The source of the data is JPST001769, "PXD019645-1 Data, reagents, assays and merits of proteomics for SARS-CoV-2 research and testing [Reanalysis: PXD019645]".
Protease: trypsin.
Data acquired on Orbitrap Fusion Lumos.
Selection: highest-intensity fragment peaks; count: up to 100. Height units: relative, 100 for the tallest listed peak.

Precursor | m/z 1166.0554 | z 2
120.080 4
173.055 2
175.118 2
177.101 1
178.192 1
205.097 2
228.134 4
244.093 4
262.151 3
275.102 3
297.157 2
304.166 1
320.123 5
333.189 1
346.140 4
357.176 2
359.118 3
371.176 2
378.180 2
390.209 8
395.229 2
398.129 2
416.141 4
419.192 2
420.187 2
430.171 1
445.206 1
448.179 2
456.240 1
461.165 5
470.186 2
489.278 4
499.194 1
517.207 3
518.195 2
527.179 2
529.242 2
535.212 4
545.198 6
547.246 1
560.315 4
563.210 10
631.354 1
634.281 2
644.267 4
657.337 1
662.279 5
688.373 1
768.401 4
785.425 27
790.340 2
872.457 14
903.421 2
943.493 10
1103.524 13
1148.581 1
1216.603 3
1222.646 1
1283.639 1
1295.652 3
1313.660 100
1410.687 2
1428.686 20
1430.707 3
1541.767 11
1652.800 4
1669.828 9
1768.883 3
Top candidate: DGADGFVQLDPLC[Carbamidomethyl]ASPGAAVGASR (prob. 99%)
Modified residues: carbamidomethylation on C13 | Calculated monoisotopic mass: 2330.0961 Da | Precursor mass error: +0.1 ppm | Share of listed intensity explained: 88% | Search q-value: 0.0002
Peak assignments: Imm-F at 120.080 | b2 at 173.055 | y1 at 175.118 | internal GF-CO at 177.101 | internal GF at 205.097 | internal VQ at 228.134 | b3 at 244.093 | y2 at 262.151 | internal PGAA at 297.157 | internal GFV at 304.166 | internal DGF at 320.123 | y3 at 333.189 | internal QLD at 357.176 | b4 at 359.118 | internal PLC[Carbamidomethyl] at 371.176 | y4 at 390.209 | b5-H2O at 398.129 | b5 at 416.141 | internal DGFV at 419.192 | y5 at 489.278 | internal PLC[Carbamidomethyl]AS at 529.242 | a6 at 535.212 | b6-H2O at 545.198 | y6 at 560.315 | b6 at 563.210 | y7 at 631.354 | a7 at 634.281 | b7-H2O at 644.267 | y14++ at 657.337 | b7 at 662.279 | y8 at 688.373 | y9-NH3 at 768.401 | y9 at 785.425 | b8 at 790.340 | y10 at 872.457 | b9 at 903.421 | y11 at 943.493 | y12 at 1103.524 | y13 at 1216.603 | y14-H2O at 1295.652 | y14 at 1313.660 | y15-H2O at 1410.687 | y15 at 1428.686 | y16 at 1541.767 | y17-NH3 at 1652.800 | y17 at 1669.828 | y18 at 1768.883